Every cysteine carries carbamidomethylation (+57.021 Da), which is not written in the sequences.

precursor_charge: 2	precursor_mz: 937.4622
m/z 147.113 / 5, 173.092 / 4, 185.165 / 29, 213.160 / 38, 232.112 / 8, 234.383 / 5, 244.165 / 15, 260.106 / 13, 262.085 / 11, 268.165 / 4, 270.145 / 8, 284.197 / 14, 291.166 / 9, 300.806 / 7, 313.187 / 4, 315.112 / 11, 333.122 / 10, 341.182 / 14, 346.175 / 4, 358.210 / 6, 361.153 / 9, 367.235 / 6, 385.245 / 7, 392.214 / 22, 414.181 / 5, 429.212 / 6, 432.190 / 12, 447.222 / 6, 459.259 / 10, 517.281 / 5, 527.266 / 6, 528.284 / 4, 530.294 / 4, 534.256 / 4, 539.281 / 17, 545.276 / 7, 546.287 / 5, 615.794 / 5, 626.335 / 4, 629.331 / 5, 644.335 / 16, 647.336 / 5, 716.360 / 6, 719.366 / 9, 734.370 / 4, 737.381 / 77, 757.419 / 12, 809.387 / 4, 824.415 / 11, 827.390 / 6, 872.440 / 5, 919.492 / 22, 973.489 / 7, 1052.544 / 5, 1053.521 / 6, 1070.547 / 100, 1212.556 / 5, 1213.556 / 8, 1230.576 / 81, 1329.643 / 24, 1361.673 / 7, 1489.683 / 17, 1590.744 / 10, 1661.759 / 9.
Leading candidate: VIATCVCPTDINATNPK (confidence 99%)
Formula: C78H132N22O27S2
Precursor mass error: +1.3 ppm
Matched intensity: 66%
Backbone bonds with an ion: 15 of 16
Protein match: All-trans-retinol dehydrogenase [NAD(+)] ADH4 (Adh4, Q64563)
Location: 41-57
Organism: Rattus norvegicus
Order taken from the database: V1-I2
Peak identities:
ion	m/z
y1	147.11
internal-AT	173.09
a2	185.17
b2	213.16
internal-CV-CO	232.11
y2	244.17
internal-CV	260.11
internal-TC	262.09
b3	284.20
internal-ATC-H2O	315.11
internal-ATC	333.12
y3-NH3	341.18
y3	358.21
internal-TCV	361.15
b4-H2O	367.24
b4	385.25
internal-ATCV	432.19
y4	459.26
a5	517.28
b5-H2O	527.27
y5	530.29
b5	545.28
y11^2	615.79
b6-H2O	626.34
b6	644.34
y7	757.42
y8	872.44
y9	973.49
y10-H2O	1052.54
y10-NH3	1053.52
y10	1070.55
y11-NH3	1213.56
b11	1230.58
y12	1329.64
y13	1489.68
y15	1661.76

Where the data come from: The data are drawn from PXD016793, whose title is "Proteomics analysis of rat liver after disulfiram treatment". This one is from Rattus norvegicus. Conditions of this sample: strain: Sprague-Dawley; material: liver; treatment: none (standard diet alone); dose: 0 mg/kg body weight; medium: standard diet; time: 12 weeks. The protein sample was treated with trypsin for digestion. MS instrument: Q Exactive | fragmentation: HCD.